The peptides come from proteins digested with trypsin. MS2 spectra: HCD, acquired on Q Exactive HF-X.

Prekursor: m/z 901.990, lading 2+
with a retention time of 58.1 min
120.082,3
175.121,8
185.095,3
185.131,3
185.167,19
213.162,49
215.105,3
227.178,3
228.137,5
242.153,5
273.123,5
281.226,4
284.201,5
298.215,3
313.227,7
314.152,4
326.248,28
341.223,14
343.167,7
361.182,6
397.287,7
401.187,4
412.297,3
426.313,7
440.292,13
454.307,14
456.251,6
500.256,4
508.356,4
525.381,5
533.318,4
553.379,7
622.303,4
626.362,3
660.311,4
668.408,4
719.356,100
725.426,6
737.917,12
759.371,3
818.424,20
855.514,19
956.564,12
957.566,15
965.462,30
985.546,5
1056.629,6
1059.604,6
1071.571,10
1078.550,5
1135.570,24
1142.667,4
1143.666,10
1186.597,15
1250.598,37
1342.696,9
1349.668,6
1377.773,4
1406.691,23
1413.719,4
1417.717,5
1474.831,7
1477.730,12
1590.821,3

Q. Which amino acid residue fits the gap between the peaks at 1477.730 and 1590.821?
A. Taking the difference yields 113.091, in agreement with leucine or isoleucine (L/I), residue mass 113.084.

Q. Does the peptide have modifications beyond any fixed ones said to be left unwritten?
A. Yes. Mods: oxidation on M10.

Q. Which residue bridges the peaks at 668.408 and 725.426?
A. Gap 57.018: glycine (G), residue mass 57.021.

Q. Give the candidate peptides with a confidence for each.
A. VLLAGVDGIM[+15.9949]VPGGFGER
Match confidence: 99%

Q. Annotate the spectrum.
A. 120.082 [Imm-F], 175.121 [y1], 185.131 [int. LA], 185.167 [a2], 213.162 [b2], 215.105 [int. VD], 227.178 [int. LL], 228.137 [int. AGV], 242.153 [int. LAG], 298.215 [int. LLA], 326.248 [b3], 341.223 [int. LAGV], 343.167 [int. AGVD], 397.287 [b4], 426.313 [a5], 454.307 [b5], 525.381 [a6], 553.379 [b6], 622.303 [y6], 668.408 [b7], 719.356 [y7], 725.426 [b8], 818.424 [y8], 965.462 [y9], 985.546 [b10], 1071.571 [y11-CH4SO], 1078.550 [y10], 1135.570 [y11], 1186.597 [y12-CH4SO], 1250.598 [y12], 1342.696 [y14-CH4SO], 1349.668 [y13], 1406.691 [y14], 1477.730 [y15], 1590.821 [y16]

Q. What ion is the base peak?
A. The peak at m/z 719.356 is assigned to y7, which represents the last 7 residues (PGGFGER), charge 1+.

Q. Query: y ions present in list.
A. y1, y6, y7, y8, y9, y10, y11, y12, y13, y14, y15 and y16.

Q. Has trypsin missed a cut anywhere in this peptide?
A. No.

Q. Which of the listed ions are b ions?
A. b2, b3, b4, b5, b6, b7, b8 and b10.